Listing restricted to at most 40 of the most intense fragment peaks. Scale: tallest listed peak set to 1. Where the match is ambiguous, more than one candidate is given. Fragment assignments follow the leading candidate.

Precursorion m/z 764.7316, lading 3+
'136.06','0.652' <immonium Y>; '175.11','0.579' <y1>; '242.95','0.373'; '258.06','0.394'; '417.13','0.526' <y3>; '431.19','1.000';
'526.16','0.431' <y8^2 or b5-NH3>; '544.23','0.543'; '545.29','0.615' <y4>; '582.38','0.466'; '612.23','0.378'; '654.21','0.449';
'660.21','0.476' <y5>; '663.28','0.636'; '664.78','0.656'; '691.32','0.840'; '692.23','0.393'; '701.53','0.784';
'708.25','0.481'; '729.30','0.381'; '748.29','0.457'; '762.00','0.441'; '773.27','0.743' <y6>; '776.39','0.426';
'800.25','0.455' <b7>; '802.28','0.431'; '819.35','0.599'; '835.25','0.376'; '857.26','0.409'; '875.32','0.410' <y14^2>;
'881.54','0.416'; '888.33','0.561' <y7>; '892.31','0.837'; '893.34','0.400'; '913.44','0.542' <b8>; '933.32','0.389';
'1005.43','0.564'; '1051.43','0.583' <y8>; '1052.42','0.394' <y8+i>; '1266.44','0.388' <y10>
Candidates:
1. ATEQIKEILSQYDLDKNQR (confident)
Molecular formula: C98H162N28O35
Intensity explained: 35%
Bonds covered: 11 of 18
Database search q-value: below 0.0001
Source protein: Polyribonucleotide nucleotidyltransferase (pnp, Q115K2)
Organism: Trichodesmium erythraeum
Neutral mass: 2291.173 Da
Stretches of unproven order: A1-I5, K6-E7, S10-Q11, N17-Q18

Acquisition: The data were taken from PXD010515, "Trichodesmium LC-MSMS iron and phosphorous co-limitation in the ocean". Source organism: Trichodesmium erythraeum IMS101. The sample: strain: IMS101. Peptides were generated by digestion with trypsin. MS used: Orbitrap Fusion. Expect fragment mass errors of up to 0.5 m/z.